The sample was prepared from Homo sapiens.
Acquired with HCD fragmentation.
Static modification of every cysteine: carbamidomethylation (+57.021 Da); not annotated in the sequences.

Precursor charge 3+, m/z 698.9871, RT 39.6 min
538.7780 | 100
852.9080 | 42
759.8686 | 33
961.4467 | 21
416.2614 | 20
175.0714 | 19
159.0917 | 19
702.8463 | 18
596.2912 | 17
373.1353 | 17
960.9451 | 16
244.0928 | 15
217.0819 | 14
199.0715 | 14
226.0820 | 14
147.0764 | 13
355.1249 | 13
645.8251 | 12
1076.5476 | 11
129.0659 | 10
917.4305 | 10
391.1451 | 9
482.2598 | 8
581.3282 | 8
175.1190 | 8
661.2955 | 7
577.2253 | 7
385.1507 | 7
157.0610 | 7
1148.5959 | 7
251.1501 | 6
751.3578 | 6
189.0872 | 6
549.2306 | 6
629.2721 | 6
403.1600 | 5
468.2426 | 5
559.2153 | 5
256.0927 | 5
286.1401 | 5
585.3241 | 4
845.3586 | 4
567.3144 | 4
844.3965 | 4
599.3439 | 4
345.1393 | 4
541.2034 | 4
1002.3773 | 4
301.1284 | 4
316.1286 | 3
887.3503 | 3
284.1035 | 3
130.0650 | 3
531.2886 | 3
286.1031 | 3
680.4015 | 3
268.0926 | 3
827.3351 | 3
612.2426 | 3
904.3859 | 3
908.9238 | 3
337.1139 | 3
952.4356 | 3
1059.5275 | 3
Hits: {"SSSEWNNVDPYERDQLR": "99%"}
PTMs: none
Chemical formula: C88H131N27O33
Share of listed intensity explained: 79%
Bonds covered: 11 of 16
Protein: Calpain-1 catalytic subunit (CAPN1, P07384)
Measured neutral mass: 2093.939 Da
Order not fixed by the main ion series: P10-R13, Q15-L16
Fragment assignments:
147.0764: a2
157.0610: b2-H2O
159.0917: W immonium
175.0714: b2
175.1190: y1
189.0872: SE-CO internal
199.0715: SE-H2O internal
217.0819: SE internal
244.0928: b3-H2O
301.1284: WN internal
316.1286: EW internal
373.1353: b4-H2O
385.1507: SEW-H2O internal
391.1451: b4
403.1600: SEW internal
416.2614: y3
531.2886: y4
538.7780: y8^2+
549.2306: a5
559.2153: b5-H2O
577.2253: b5
596.2912: y9^2+
645.8251: y10^2+
661.2955: PYERD internal
702.8463: y11^2+
751.3578: y12-NH3^2+
759.8686: y12^2+
844.3965: y13-NH3^2+
852.9080: y13^2+
887.3503: b8-NH3
904.3859: b8
908.9238: y14-NH3^2+
917.4305: y14^2+
952.4356: y15-NH3^2+
960.9451: y15^2+
961.4467: y15^2+ isotope
1002.3773: b9-NH3
1059.5275: y8-NH3
1076.5476: y8